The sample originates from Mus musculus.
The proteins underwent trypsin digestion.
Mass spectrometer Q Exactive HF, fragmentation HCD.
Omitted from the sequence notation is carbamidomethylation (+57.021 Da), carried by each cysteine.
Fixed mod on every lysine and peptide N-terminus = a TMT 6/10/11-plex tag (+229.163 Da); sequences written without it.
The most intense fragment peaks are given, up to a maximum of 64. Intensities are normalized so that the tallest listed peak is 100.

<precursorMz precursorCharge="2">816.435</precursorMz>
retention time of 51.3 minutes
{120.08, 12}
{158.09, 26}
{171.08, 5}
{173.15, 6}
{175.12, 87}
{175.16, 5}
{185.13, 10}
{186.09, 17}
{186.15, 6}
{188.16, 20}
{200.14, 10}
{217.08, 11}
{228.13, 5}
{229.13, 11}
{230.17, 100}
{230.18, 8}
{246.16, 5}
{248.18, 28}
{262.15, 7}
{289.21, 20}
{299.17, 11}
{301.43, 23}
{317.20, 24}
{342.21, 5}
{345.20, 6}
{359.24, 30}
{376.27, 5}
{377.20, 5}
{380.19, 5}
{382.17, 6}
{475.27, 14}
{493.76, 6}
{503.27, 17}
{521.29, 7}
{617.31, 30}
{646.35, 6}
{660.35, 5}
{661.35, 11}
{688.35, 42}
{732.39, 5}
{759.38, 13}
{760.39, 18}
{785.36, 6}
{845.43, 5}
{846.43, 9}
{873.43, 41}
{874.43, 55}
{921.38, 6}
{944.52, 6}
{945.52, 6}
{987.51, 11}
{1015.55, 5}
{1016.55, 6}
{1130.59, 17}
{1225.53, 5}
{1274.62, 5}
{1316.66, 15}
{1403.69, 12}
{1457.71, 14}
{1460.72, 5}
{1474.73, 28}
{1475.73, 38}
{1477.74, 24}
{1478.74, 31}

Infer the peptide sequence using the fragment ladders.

The precursor sits at m/z 816.435 with charge 2+, so the neutral mass is 1630.855 Da.

y series, reading in from the C-terminus, initial value water plus a proton (19.018):
y1 175.12: +156.10 = R
y2 246.16: +71.04 = A
y3 359.24: +113.08 = L/I
y 646.35: +287.11 = perhaps T + W (order unknown)
y 944.52: +298.17 = residues not identified by this step
y 1015.55: +71.03 = A
From the final y ion to the full peptide (MH+): 616.31 = residues not identified by this step

Start at 1.007 (a proton) and follow the b series from the N-terminus:
b1 317.20: +316.19 = S with the terminal +229.16
b 503.27: +186.07 = perhaps W, or A + D, or E + G (order unknown)
b 617.31: +114.04 = N
b 688.35: +71.04 = A
b 759.38: +71.03 = A
b 873.43: +114.05 = N

Given the precursor mass, the b ion at 873.43 and the y ion at 646.35 break bonds that are 113.09 apart: L/I

Combined: S(186.07 Da)NAANL(287.11 Da)LAR. These steps give only the mass of each gap. Each L may be isoleucine.

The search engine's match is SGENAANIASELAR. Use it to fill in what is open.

186.07 Da is GE, whose residues add up to 186.064.
287.11 Da is ASE, whose residues add up to 287.112.
The peptide's calculated mass is 1630.848 Da.

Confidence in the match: 99%
Identified fragments: 230.17 whole tag, 175.12 y1, 688.35 b5, 873.43 b7, 359.24 y3, 617.31 b4, 158.09 y1-NH3, 317.20 b1, 289.21 a1, 503.27 b3, 475.27 a3, 759.38 b6, 229.13 y2-NH3, 299.17 internal-ANI, 646.35 y6, 945.52 y9 isotope, 944.52 y9, 1016.55 y10 isotope, 845.43 a7, 1015.55 y10, 660.35 a5, 342.21 y3-NH3, 246.16 y2